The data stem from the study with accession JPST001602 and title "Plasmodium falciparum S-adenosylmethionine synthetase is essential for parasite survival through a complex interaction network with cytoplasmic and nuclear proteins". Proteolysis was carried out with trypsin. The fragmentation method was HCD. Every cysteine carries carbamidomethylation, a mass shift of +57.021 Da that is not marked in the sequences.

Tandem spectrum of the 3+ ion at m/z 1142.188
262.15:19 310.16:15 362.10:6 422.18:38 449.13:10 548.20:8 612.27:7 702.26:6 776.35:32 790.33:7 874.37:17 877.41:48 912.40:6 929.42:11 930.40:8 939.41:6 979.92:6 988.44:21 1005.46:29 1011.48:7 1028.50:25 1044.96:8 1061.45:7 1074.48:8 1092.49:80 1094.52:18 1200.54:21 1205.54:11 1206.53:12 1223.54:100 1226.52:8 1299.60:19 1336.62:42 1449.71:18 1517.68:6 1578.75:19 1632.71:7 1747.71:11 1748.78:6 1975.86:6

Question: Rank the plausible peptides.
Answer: VKDLDDENVGDVSMDDVELIMSQTK[+226.0776]CSR (prob. 90%)

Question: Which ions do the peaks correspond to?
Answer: y2+ (262.15); int. MDD (362.10); y3+ (422.18); int. SMDD (449.13); y8++ (612.27); y4+ (776.35); b16++ (874.37); y5+ (877.41); b8-NH3+ (912.40); b8+ (929.42); b18-NH3++ (979.92); b18++ (988.44); y6+ (1005.46); b9-NH3+ (1011.48); b9+ (1028.50); b19++ (1044.96); y7-H2O+ (1074.48); y7+ (1092.49); b11+ (1200.54); y8-H2O+ (1205.54); y8-NH3+ (1206.53); y8+ (1223.54); b12+ (1299.60); y9+ (1336.62); y10+ (1449.71); b14+ (1517.68); y11+ (1578.75); b15+ (1632.71); b16+ (1747.71); b18+ (1975.86)